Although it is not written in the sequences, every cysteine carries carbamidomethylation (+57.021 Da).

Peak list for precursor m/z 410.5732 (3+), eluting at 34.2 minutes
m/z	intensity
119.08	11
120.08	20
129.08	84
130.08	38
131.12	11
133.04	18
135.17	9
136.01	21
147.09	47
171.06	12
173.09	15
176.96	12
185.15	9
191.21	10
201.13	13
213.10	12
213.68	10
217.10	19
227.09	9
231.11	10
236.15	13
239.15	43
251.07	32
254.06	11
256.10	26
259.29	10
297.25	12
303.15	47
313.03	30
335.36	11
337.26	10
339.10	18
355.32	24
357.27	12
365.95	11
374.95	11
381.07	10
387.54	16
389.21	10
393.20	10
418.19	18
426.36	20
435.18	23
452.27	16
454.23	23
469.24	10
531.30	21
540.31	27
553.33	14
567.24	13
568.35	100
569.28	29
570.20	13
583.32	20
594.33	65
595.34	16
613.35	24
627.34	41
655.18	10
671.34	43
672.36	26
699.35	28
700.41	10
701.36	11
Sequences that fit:
1. VRVVNMLDGVK - 99%
Matched intensity: 34%; From protein: Large ribosomal subunit protein uL6 alpha-beta domain-containing protein (CHLRE_12g494050v5, A8JDP4); Residues the ladder does not order: V1-R2, G9-V10
Peak assignments: 568.35 b5; 129.08 y1-H2O or b2 2+; 303.15 y3; 147.09 y1; 239.15 b2-NH3; 569.28 b5 isotope; 699.35 b6; 256.10 b2; 454.23 b4; 531.30 y5; 418.19 y4; 700.41 b6 isotope

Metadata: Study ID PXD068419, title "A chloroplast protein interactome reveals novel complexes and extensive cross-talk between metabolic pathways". The sample comes from Chlamydomonas reinhardtii. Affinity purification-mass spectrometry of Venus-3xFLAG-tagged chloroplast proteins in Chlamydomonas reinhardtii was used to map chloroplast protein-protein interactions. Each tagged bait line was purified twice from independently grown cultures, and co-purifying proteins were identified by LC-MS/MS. Sample conditions: material: cells; genotype: expressing Venus-3xFLAG-tagged chloroplast protein; treatment: anti-FLAG affinity purification; medium: TP medium, air bubbling, 150 umol photons m-2 s-1 light; extract: FLAG pull-down eluate, in-gel tryptic digest. Proteolysis: trypsin. Data acquired on Orbitrap Fusion Lumos. Expect fragment mass errors of up to 0.5 m/z.